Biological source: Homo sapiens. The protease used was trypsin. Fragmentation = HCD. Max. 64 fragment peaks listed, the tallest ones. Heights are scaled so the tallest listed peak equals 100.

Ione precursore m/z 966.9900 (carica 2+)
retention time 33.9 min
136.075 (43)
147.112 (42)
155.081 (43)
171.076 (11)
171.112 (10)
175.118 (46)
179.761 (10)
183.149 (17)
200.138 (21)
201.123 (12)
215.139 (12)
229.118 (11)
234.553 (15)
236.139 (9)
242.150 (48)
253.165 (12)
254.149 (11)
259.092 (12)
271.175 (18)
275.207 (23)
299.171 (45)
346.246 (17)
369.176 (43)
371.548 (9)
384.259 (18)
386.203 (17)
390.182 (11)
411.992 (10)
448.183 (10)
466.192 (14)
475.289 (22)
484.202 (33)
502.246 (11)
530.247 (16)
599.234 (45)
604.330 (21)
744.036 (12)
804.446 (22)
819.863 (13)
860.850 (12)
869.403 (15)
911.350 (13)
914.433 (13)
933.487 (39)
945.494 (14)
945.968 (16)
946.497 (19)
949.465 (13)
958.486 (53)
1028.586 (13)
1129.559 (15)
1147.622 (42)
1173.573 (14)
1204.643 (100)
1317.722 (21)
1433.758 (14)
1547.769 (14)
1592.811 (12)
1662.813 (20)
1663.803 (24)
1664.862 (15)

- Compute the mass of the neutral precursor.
  The expression (m/z − 1.00728) × 2 evaluates to 1931.965 Da.

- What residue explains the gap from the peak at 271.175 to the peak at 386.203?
  The residue mass of aspartate (D) is 115.027, which matches the gap of 115.028.

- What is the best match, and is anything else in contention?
  [Carbamyl]-KVDDDLGTIESLEEAKK, probability 99%

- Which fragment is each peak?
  {"y1+": 147.112, "y2+": 275.207, "y3+": 346.246, "y4+": 475.289, "y5+": 604.330, "y7+": 804.446, "y8+": 933.487, "y10+": 1147.622, "y11+": 1204.643, "y12+": 1317.722, "y14+": 1547.769, "y15+": 1662.813, "b2+": 271.175, "b3+": 386.203, "b2-H2O+": 253.165, "b2-NH3+": 254.149, "b3-NH3+": 369.176, "b4-NH3+": 484.202, "b5-NH3+": 599.234, "b8-H2O+": 869.403, "p-NH3++": 958.486, "internal LG": 171.112, "internal AK": 200.138, "internal SL": 201.123, "internal TI": 215.139, "internal DL": 229.118, "internal EE": 259.092, "y15+ 13C": 1663.803}

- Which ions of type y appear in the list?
  y1, y2, y3, y4, y5, y7, y8, y10, y11, y12, y14 and y15.